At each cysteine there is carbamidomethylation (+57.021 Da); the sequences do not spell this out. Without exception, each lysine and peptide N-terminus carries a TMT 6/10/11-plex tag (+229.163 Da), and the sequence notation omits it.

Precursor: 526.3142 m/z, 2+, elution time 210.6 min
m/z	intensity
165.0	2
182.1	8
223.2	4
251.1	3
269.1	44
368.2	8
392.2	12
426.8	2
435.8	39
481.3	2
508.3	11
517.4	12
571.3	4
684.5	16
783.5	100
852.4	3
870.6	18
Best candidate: DIILVSY (secure, 99%)
Elemental formula: C47[13C]4H83N8[15N]O14
Calculated mass: 1050.6164 Da
Precursor error: -2.4 ppm
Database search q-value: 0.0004
Taxon: Rattus norvegicus
Precursor neutral mass: 1050.614 Da
Termini: one end was not made by the enzyme
Assignments:
182.1  y1
269.1  y2
368.2  y3
481.3  y4
571.3  b3
684.5  b4
783.5  b5
870.6  b6
165.0  y1-NH3
251.1  y2-H2O
852.4  b6-H2O
517.4  p-H2O++

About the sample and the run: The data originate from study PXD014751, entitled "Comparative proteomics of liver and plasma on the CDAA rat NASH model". organism=Rattus norvegicus. The sample: strain: Han Wistar (RjHan:WI); time: 12 weeks on diet; diet: CDAA and CSAA animals mixed in one TMT plex. The digest was prepared with trypsin. Spectra were recorded on Orbitrap Fusion Lumos using CID fragmentation. The fragment scans are low resolution (about ±0.5 m/z).